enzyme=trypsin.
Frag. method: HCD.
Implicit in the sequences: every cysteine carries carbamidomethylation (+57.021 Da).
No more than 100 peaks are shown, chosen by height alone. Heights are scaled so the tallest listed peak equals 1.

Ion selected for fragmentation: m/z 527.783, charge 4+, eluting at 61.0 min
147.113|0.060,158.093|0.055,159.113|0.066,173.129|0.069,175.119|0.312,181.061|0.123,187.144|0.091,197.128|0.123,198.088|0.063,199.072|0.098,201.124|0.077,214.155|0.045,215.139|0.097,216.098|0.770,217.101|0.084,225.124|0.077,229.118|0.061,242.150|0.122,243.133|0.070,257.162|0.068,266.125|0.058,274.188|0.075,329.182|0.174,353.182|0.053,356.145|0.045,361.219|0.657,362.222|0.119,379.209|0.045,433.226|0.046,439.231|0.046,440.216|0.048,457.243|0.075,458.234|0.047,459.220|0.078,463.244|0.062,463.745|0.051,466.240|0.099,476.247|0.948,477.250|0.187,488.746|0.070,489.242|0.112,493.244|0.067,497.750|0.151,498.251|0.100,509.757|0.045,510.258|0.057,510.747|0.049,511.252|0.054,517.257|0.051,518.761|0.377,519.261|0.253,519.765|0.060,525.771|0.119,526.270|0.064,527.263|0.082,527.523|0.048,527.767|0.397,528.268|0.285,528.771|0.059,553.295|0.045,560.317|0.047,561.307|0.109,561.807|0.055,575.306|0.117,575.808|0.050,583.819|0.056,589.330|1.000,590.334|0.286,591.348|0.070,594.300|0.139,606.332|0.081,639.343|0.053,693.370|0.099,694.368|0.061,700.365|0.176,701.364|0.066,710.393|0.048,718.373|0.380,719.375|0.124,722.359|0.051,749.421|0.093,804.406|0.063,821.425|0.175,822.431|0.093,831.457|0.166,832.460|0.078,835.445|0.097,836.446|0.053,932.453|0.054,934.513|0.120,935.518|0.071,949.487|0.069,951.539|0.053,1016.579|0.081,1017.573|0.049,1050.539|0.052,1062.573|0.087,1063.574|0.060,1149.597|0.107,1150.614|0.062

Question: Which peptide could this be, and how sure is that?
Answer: SQLQSQLHQVQLELDSVR
P(correct): 99%

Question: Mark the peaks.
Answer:
158.09 y1-NH3
175.12 y1
198.09 b2-H2O
199.07 b2-NH3
201.12 internal-LD-CO
214.16 internal-QL-CO
215.14 internal-LE-CO
216.10 b2
217.10 b2 M+1
225.12 internal-LE-H2O
229.12 internal-LD
242.15 internal-QL
243.13 internal-LE
257.16 y2-NH3
266.13 internal-HQ
274.19 y2
329.18 b3
361.22 y3
362.22 y3 M+1
379.21 internal-QLH
439.23 b4-H2O
440.22 b4-NH3
457.24 b4
458.23 y4-H2O
459.22 y4-NH3
466.24 internal-SQLH
476.25 y4
477.25 y4 M+1
517.26 b9-NH3^2+
525.77 b9^2+
526.27 b9^2+ M+1
575.31 b10^2+
575.81 b10^2+ M+1
589.33 y5
590.33 y5 M+1
700.37 y6-H2O
701.36 y6-H2O M+1
718.37 y6
719.38 y6 M+1
831.46 y7
832.46 y7 M+1
1050.54 b9
1149.60 b10

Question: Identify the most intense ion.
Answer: Peak m/z 589.330 -> y5: the last 5 residues (LDSVR), charge 1+.